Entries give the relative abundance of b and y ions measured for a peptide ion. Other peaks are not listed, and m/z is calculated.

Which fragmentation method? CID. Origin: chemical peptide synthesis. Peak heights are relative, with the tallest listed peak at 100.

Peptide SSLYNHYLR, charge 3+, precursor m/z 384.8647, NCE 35
    175.071 <17%> "b2"
    175.119 <17%> "y1"
    226.137 <1%> "y3 2+"
    288.155 <3%> "b3"
    288.203 <3%> "y2"
    294.666 <2%> "y4 2+"
    351.664 <8%> "b6 2+"
    351.688 <8%> "y5 2+"
    433.196 <38%> "b7 2+"
    433.219 <38%> "y6 2+"
    451.219 <3%> "b4"
    451.266 <3%> "y3"
    489.738 <100%> "b8 2+"
    489.761 <100%> "y7 2+"
    533.277 <16%> "y8 2+"
    565.262 <1%> "b5"
    588.325 <1%> "y4"
    702.321 <1%> "b6"
    702.368 <1%> "y5"
    865.384 <1%> "b7"
    865.432 <1%> "y6"
    978.468 <1%> "b8"
    978.516 <1%> "y7"

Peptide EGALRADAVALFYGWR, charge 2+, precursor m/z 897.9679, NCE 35
    258.108 <1%> "b3"
    361.198 <1%> "y2"
    371.193 <1%> "b4"
    392.701 <1%> "b8 2+"
    418.220 <3%> "y3"
    442.235 <1%> "b9 2+"
    477.754 <1%> "b10 2+"
    506.274 <1%> "y8 2+"
    527.294 <5%> "b5"
    534.296 <1%> "b11 2+"
    541.793 <1%> "y9 2+"
    581.283 <7%> "y4"
    598.331 <3%> "b6"
    599.306 <1%> "y10 2+"
    689.362 <1%> "b13 2+"
    713.358 <51%> "b7"
    717.872 <1%> "b14 2+"
    728.352 <8%> "y5"
    769.417 <2%> "y13 2+"
    784.395 <3%> "b8"
    804.936 <2%> "y14 2+"
    810.912 <1%> "b15 2+"
    833.447 <100%> "y15 2+"
    841.436 <7%> "y6"
    883.463 <5%> "b9"
    912.473 <14%> "y7"
    954.500 <6%> "b10"
    1011.541 <8%> "y8"
    1067.584 <13%> "b11"
    1082.578 <69%> "y9"
    1197.605 <12%> "y10"
    1214.653 <9%> "b12"
    1268.642 <15%> "y11"
    1377.716 <5%> "b13"
    1424.743 <1%> "y12"
    1434.738 <5%> "b14"
    1608.865 <1%> "y14"
    1620.817 <5%> "b15"
    1665.886 <1%> "y15"

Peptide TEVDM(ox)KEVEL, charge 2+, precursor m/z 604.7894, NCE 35
    231.098 <24%> "b2"
    261.145 <10%> "y2"
    309.179 <1%> "y5 2+"
    330.166 <11%> "b3"
    360.213 <3%> "y3"
    382.697 <1%> "y6 2+"
    425.187 <5%> "b7 2+"
    440.210 <1%> "y7 2+"
    445.193 <6%> "b4"
    474.721 <18%> "b8 2+"
    489.744 <25%> "y8 2+"
    539.242 <100%> "b9 2+"
    554.266 <2%> "y9 2+"
    592.228 <7%> "b5"
    617.350 <6%> "y5"
    720.323 <4%> "b6"
    764.386 <8%> "y6"
    849.366 <14%> "b7"
    879.413 <27%> "y7"
    948.434 <73%> "b8"
    978.481 <47%> "y8"
    1077.477 <19%> "b9"
    1107.524 <1%> "y9"

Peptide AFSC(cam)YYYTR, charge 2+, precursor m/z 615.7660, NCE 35
    175.119 <1%> "y1"
    219.113 <16%> "b2"
    276.167 <13%> "y2"
    306.145 <10%> "b3"
    383.182 <1%> "y5 2+"
    439.230 <37%> "y3"
    463.197 <3%> "y6 2+"
    466.175 <6%> "b4"
    506.713 <59%> "y7 2+"
    580.247 <12%> "y8 2+"
    602.293 <36%> "y4"
    629.239 <6%> "b5"
    765.357 <36%> "y5"
    792.302 <16%> "b6"
    925.387 <28%> "y6"
    955.365 <10%> "b7"
    1012.419 <100%> "y7"
    1056.413 <4%> "b8"
    1159.488 <1%> "y8"

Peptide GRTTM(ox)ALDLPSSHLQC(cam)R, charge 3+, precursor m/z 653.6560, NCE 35
    214.130 <1%> "b2"
    232.108 <1%> "y3 2+"
    282.134 <1%> "b5 2+"
    288.650 <1%> "y4 2+"
    315.178 <1%> "b3"
    335.150 <3%> "y2"
    357.179 <4%> "y5 2+"
    374.195 <1%> "b7 2+"
    400.695 <6%> "y6 2+"
    416.225 <1%> "b4"
    431.708 <2%> "b8 2+"
    444.211 <5%> "y7 2+"
    463.208 <10%> "y3"
    488.250 <4%> "b9 2+"
    492.738 <45%> "y8 2+"
    549.280 <100%> "y9 2+"
    563.261 <9%> "b5"
    576.292 <13%> "y4"
    580.292 <5%> "b11 2+"
    606.793 <2%> "y10 2+"
    623.808 <5%> "b12 2+"
    634.298 <10%> "b6"
    663.335 <2%> "y11 2+"
    692.338 <6%> "b13 2+"
    698.854 <1%> "y12 2+"
    713.351 <10%> "y5"
    747.382 <4%> "b7"
    748.880 <5%> "b14 2+"
    772.371 <3%> "y13 2+"
    800.383 <6%> "y6"
    812.909 <5%> "b15 2+"
    862.409 <81%> "b8"
    873.419 <2%> "y15 2+"
    887.415 <34%> "y7"
    892.925 <2%> "b16 2+"
    951.470 <1%> "y16 2+"
    975.493 <20%> "b9"
    984.468 <29%> "y8"
    1072.546 <1%> "b10"
    1097.552 <1%> "y9"
    1159.578 <1%> "b11"
    1212.579 <2%> "y10"
    1246.610 <1%> "b12"
    1325.663 <1%> "y11"
    1383.669 <1%> "b13"
    1496.753 <1%> "b14"

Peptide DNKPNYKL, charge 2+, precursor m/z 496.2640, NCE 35
    228.116 <1%> "b4 2+"
    230.077 <6%> "b2"
    260.197 <8%> "y2"
    269.155 <1%> "y4 2+"
    285.138 <1%> "b5 2+"
    317.682 <1%> "y5 2+"
    358.172 <6%> "b3"
    381.729 <16%> "y6 2+"
    423.260 <10%> "y3"
    430.717 <38%> "b7 2+"
    438.751 <100%> "y7 2+"
    455.225 <5%> "b4"
    537.303 <3%> "y4"
    569.268 <4%> "b5"
    634.356 <95%> "y5"
    732.331 <23%> "b6"
    762.451 <16%> "y6"
    860.426 <11%> "b7"
    876.494 <1%> "y7"

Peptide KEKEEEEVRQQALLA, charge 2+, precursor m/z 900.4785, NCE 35
    258.145 <1%> "b2"
    316.223 <1%> "y3"
    386.240 <1%> "b3"
    387.260 <1%> "y4"
    501.243 <1%> "b8 2+"
    514.298 <1%> "y9 2+"
    515.282 <1%> "b4"
    515.319 <1%> "y5"
    578.820 <1%> "y10 2+"
    579.293 <1%> "b9 2+"
    643.323 <1%> "b10 2+"
    643.341 <1%> "y11 2+"
    643.377 <1%> "y6"
    644.325 <2%> "b5"
    707.352 <6%> "b11 2+"
    742.871 <15%> "b12 2+"
    771.910 <6%> "y13 2+"
    773.368 <4%> "b6"
    799.413 <68%> "b13 2+"
    799.478 <68%> "y7"
    836.431 <5%> "y14 2+"
    855.955 <100%> "b14 2+"
    902.410 <1%> "b7"
    1001.479 <5%> "b8"
    1027.589 <4%> "y9"
    1156.632 <4%> "y10"
    1157.580 <4%> "b9"
    1285.638 <6%> "b10"
    1285.675 <6%> "y11"
    1413.697 <1%> "b11"
    1414.717 <4%> "y12"
    1484.734 <1%> "b12"
    1542.812 <1%> "y13"
    1597.818 <1%> "b13"
    1671.855 <1%> "y14"

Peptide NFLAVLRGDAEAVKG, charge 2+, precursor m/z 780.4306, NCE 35
    262.119 <4%> "b2"
    303.203 <4%> "y3"
    345.177 <1%> "y7 2+"
    374.240 <6%> "y4"
    375.203 <10%> "b3"
    407.750 <1%> "b7 2+"
    436.261 <1%> "b8 2+"
    446.240 <4%> "b4"
    493.775 <3%> "b9 2+"
    503.282 <2%> "y5"
    508.280 <1%> "y10 2+"
    529.293 <4%> "b10 2+"
    545.308 <5%> "b5"
    574.320 <23%> "y6"
    593.333 <1%> "y12 2+"
    593.814 <10%> "b11 2+"
    629.333 <10%> "b12 2+"
    649.875 <11%> "y13 2+"
    658.392 <3%> "b6"
    678.867 <3%> "b13 2+"
    689.346 <3%> "y7"
    723.409 <3%> "y14 2+"
    742.915 <11%> "b14 2+"
    746.368 <5%> "y8"
    814.493 <11%> "b7"
    871.515 <2%> "b8"
    902.469 <6%> "y9"
    986.542 <39%> "b9"
    1015.553 <8%> "y10"
    1057.579 <10%> "b10"
    1114.621 <6%> "y11"
    1185.659 <8%> "y12"
    1186.621 <30%> "b11"
    1257.659 <40%> "b12"
    1298.743 <3%> "y13"
    1356.727 <100%> "b13"

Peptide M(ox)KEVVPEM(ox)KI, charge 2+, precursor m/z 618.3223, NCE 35
    260.197 <4%> "y2"
    276.138 <14%> "b2"
    302.162 <1%> "b5 2+"
    317.167 <1%> "y5 2+"
    405.180 <11%> "b3"
    407.232 <11%> "y3"
    415.210 <1%> "b7 2+"
    416.236 <1%> "y7 2+"
    480.757 <1%> "y8 2+"
    504.249 <16%> "b4"
    536.275 <2%> "y4"
    544.805 <2%> "y9 2+"
    552.775 <5%> "b9 2+"
    603.317 <87%> "b5"
    633.328 <100%> "y5"
    700.370 <1%> "b6"
    732.396 <20%> "y6"
    829.412 <12%> "b7"
    831.464 <11%> "y7"
    960.507 <13%> "y8"
    976.448 <8%> "b8"
    1088.602 <1%> "y9"
    1104.543 <1%> "b9"

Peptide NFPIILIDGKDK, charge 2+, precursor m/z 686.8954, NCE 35
    262.119 <5%> "b2"
    262.140 <5%> "y2"
    338.187 <1%> "y6 2+"
    359.171 <3%> "b3"
    390.235 <1%> "y3"
    394.729 <1%> "y7 2+"
    447.256 <5%> "y4"
    451.271 <1%> "y8 2+"
    472.255 <1%> "b4"
    507.813 <1%> "y9 2+"
    556.329 <100%> "b10 2+"
    556.340 <100%> "y10 2+"
    562.283 <5%> "y5"
    585.340 <3%> "b5"
    629.874 <6%> "y11 2+"
    675.367 <8%> "y6"
    698.424 <2%> "b6"
    788.451 <11%> "y7"
    811.508 <2%> "b7"
    901.535 <11%> "y8"
    926.535 <1%> "b8"
    983.556 <1%> "b9"
    1014.619 <3%> "y9"
    1111.651 <41%> "b10"
    1111.672 <41%> "y10"
    1226.678 <1%> "b11"
    1258.741 <1%> "y11"

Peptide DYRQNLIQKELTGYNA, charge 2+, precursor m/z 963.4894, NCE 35
    279.098 <1%> "b2"
    367.161 <1%> "y3"
    424.183 <1%> "y4"
    435.199 <2%> "b3"
    448.230 <1%> "y8 2+"
    512.259 <2%> "y9 2+"
    516.267 <1%> "b8 2+"
    525.230 <5%> "y5"
    563.257 <12%> "b4"
    580.315 <3%> "b9 2+"
    625.343 <2%> "y11 2+"
    638.314 <7%> "y6"
    644.836 <6%> "b10 2+"
    677.300 <6%> "b5"
    682.364 <1%> "y12 2+"
    701.378 <4%> "b11 2+"
    746.394 <2%> "y13 2+"
    751.902 <2%> "b12 2+"
    767.357 <5%> "y7"
    780.412 <5%> "b13 2+"
    790.384 <21%> "b6"
    824.444 <6%> "y14 2+"
    861.944 <16%> "b14 2+"
    895.452 <18%> "y8"
    903.468 <51%> "b7"
    905.976 <100%> "y15 2+"
    918.966 <54%> "b15 2+"
    1023.511 <10%> "y9"
    1031.527 <39%> "b8"
    1136.595 <7%> "y10"
    1159.622 <22%> "b9"
    1249.679 <2%> "y11"
    1288.664 <16%> "b10"
    1363.722 <2%> "y12"
    1401.749 <12%> "b11"
    1491.780 <1%> "y13"
    1502.796 <3%> "b12"
    1559.818 <1%> "b13"
    1722.881 <1%> "b14"

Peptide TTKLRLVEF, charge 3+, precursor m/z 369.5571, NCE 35
    166.086 <18%> "y1"
    166.102 <18%> "b3 2+"
    203.103 <2%> "b2"
    295.129 <1%> "y2"
    300.695 <1%> "b5 2+"
    331.198 <1%> "b3"
    332.195 <1%> "y5 2+"
    388.737 <1%> "y6 2+"
    394.197 <1%> "y3"
    406.771 <7%> "b7 2+"
    444.282 <2%> "b4"
    471.293 <100%> "b8 2+"
    503.308 <2%> "y8 2+"
    507.281 <1%> "y4"
    600.383 <1%> "b5"
    663.382 <1%> "y5"
    713.467 <1%> "b6"
    812.535 <1%> "b7"

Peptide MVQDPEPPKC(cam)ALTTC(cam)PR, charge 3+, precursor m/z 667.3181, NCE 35
    231.116 <7%> "b2"
    267.129 <1%> "y4 2+"
    272.172 <3%> "y2"
    317.652 <1%> "y5 2+"
    359.175 <10%> "b3"
    374.195 <1%> "y6 2+"
    432.202 <9%> "y3"
    474.202 <22%> "b4"
    489.728 <2%> "y8 2+"
    533.250 <18%> "y4"
    553.776 <1%> "y9 2+"
    571.254 <2%> "b5"
    591.768 <5%> "b10 2+"
    602.302 <3%> "y10 2+"
    627.286 <15%> "b11 2+"
    634.298 <44%> "y5"
    650.829 <43%> "y11 2+"
    683.828 <20%> "b12 2+"
    700.297 <17%> "b6"
    715.350 <3%> "y12 2+"
    734.352 <14%> "b13 2+"
    747.382 <17%> "y6"
    763.876 <100%> "y13 2+"
    784.876 <2%> "b14 2+"
    797.350 <2%> "b7"
    818.419 <4%> "y7"
    821.390 <60%> "y14 2+"
    864.891 <3%> "b15 2+"
    885.419 <87%> "y15 2+"
    894.403 <1%> "b8"
    913.418 <1%> "b16 2+"
    934.953 <9%> "y16 2+"
    978.450 <3%> "y8"
    1022.498 <2%> "b9"
    1106.545 <1%> "y9"
    1182.528 <1%> "b10"
    1203.597 <1%> "y10"
    1253.565 <1%> "b11"
    1300.650 <1%> "y11"
    1366.649 <1%> "b12"
    1467.697 <1%> "b13"
    1526.745 <1%> "y13"
    1568.745 <1%> "b14"